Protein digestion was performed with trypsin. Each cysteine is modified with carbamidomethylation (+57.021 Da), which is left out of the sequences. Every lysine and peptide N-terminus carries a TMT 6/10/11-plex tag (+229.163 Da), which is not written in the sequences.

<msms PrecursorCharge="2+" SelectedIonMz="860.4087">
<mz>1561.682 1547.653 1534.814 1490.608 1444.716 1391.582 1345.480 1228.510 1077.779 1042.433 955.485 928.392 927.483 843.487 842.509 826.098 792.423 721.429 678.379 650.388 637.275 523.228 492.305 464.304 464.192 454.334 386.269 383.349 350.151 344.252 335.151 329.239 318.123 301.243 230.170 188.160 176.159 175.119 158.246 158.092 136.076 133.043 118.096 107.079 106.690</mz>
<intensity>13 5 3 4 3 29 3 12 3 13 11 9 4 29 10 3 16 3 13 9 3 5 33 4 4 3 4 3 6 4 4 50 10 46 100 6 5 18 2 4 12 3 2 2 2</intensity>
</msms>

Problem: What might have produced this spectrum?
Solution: VYWNYQNSTCR, 99%

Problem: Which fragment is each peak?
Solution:
133.043 → imm. C(cam)
136.076 → imm. Y
158.092 → y1-NH3
175.119 → y1
230.170 → cleaved tag
301.243 → a1
318.123 → y2-NH3
329.239 → b1
335.151 → y2
350.151 → internal-YW
464.192 → internal-YWN
464.304 → a2
492.305 → b2
523.228 → y4
637.275 → y5
650.388 → a3
678.379 → b3
792.423 → b4
928.392 → y7
955.485 → b5
1042.433 → y8
1228.510 → y9
1391.582 → y10

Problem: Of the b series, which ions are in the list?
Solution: b1, b2, b3, b4 and b5.

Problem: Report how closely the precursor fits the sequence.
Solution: Using the theoretical m/z of 860.4092, one obtains an error of -0.5 ppm.